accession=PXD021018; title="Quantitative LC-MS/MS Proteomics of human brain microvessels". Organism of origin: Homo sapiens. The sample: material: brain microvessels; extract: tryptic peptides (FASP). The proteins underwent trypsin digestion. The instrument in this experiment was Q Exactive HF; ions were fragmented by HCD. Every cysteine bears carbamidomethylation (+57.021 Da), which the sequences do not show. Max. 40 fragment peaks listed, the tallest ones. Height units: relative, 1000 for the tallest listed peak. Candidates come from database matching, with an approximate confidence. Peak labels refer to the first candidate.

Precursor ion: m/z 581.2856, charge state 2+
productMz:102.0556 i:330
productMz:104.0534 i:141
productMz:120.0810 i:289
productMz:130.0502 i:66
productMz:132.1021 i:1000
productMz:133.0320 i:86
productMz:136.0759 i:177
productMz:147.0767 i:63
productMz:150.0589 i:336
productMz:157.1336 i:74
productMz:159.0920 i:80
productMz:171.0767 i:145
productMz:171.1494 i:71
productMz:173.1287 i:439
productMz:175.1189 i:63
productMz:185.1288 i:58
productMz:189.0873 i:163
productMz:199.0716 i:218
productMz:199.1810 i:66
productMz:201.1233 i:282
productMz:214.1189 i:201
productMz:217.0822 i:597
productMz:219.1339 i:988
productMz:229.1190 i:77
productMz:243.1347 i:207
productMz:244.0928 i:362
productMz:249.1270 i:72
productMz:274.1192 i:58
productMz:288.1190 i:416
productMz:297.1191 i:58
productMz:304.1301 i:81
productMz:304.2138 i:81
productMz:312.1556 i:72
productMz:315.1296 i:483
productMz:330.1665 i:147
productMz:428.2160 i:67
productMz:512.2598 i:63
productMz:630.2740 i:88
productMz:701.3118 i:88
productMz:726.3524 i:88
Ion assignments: {"y1 +L": 132.1021, "y2 +S": 219.1339, "b2 +TD": 217.0822, "b3 +A": 288.1190, "b6 +VNE": 630.2740, "b7 +A": 701.3118, "y2-18": 201.1233, "y3-18": 330.1665, "b2-18": 199.0716, "a2": 189.0873, "int AL-28": 157.1336, "int AL": 185.1288, "int VN": 214.1189, "int LE": 243.1347, "int NE": 244.0928, "int NEA-18": 297.1191, "int NEA": 315.1296, "int NEAL": 428.2160, "immonium E": 102.0556}
Best hit: TDAVNEALESL [99%]
Mods: none; Molecular formula: C48H80N12O21; Precursor mass error: +0.5 ppm; Matched intensity: 69%; Bonds covered: 6 of 10; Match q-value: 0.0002; Source protein: Utrophin (UTRN, P46939); Location: 1266-1276; Organism: Homo sapiens; Neutral mass: 1160.557 Da